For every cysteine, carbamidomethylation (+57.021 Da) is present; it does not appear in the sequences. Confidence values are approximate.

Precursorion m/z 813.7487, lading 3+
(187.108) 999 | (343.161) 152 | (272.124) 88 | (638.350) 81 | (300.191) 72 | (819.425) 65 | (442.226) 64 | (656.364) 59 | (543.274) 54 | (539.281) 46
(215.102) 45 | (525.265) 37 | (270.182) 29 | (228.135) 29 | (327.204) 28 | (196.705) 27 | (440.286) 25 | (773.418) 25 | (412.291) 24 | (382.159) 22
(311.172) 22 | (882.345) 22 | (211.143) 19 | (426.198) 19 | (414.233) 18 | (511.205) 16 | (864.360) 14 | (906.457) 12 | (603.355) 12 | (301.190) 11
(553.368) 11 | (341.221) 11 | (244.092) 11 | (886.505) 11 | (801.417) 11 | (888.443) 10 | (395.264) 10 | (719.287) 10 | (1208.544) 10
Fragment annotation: 187.108 (y2 +PA), 300.191 (y3 +L), 215.102 (b2 +DV), 272.124 (b3 +G), 343.161 (b4 +A), 442.226 (b5 +V), 543.274 (b6 +T), 656.364 (b7 +L), 819.425 (b8 +Y), 906.457 (b9 +S), 395.264 (y4-H2O), 525.265 (b6-H2O), 638.350 (b7-H2O), 801.417 (b8-H2O), 888.443 (b9-H2O), 414.233 (a5), 211.143 (LP internal), 228.135 (VGA internal), 244.092 (DQ internal), 270.182 (GLV internal), 327.204 (VGAV internal)
Ranked matches: {"DVGAVTLYSTTGEDQYGLVGILPA": "90%"}
Formula: C109H171N25O38 | Monoisotopic mass: 2438.2217 Da | Bond coverage: 10 of 23 | Protein's organism: Sordaria macrospora | Precursor neutral mass: 2438.224 Da | Cleavage: one end was not made by the enzyme | Order not shown by the fragments: D1-V2, T10-I21, P23-A24

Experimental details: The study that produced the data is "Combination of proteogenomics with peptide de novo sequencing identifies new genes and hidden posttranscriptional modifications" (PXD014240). The sample was taken from Sordaria macrospora. Conditions of this sample: strain: R19027 (wild type); genotype: wild type; genome: PRJNA391581; material: mycelium; time: 7 days; medium: BMM liquid medium; method: trypsin digestion, pH 8. Digestion enzyme: trypsin.